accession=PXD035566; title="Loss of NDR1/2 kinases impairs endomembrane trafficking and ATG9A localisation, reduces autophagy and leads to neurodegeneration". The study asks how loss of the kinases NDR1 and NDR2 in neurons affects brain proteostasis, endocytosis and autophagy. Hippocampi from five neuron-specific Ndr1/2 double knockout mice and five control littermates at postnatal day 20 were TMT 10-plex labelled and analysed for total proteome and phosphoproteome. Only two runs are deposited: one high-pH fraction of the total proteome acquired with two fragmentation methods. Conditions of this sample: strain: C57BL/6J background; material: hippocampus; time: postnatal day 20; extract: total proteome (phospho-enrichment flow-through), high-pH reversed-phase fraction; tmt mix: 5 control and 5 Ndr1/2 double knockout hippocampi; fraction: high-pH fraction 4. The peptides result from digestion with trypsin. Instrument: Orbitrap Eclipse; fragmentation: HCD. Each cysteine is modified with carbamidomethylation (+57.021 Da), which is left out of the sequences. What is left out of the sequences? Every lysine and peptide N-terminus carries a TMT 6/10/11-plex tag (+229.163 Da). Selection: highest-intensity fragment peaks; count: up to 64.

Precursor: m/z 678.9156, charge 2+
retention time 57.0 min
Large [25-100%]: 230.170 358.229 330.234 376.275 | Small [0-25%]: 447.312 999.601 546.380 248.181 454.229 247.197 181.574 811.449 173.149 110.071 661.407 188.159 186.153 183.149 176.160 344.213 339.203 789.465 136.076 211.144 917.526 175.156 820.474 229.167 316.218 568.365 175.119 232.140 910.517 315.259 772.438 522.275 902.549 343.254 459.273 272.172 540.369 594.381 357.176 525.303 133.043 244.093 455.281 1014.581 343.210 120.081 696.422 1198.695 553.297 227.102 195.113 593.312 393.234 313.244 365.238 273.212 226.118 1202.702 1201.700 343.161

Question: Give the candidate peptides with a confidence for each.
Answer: {"QPLQDVAK": "99%"}

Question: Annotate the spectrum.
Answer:
230.170 whole tag
330.234 a_1
339.203 internal-PLQ
343.161 internal-QDV
357.176 internal-LQD
358.229 b_1
376.275 y_1
447.312 y_2
454.229 internal-PLQD
455.281 b_2
540.369 a_3
546.380 y_3
553.297 internal-PLQDV
568.365 b_3
661.407 y_4
696.422 b_4
772.438 y_5-NH3
789.465 y_5
811.449 b_5
902.549 y_6
910.517 b_6
999.601 y_7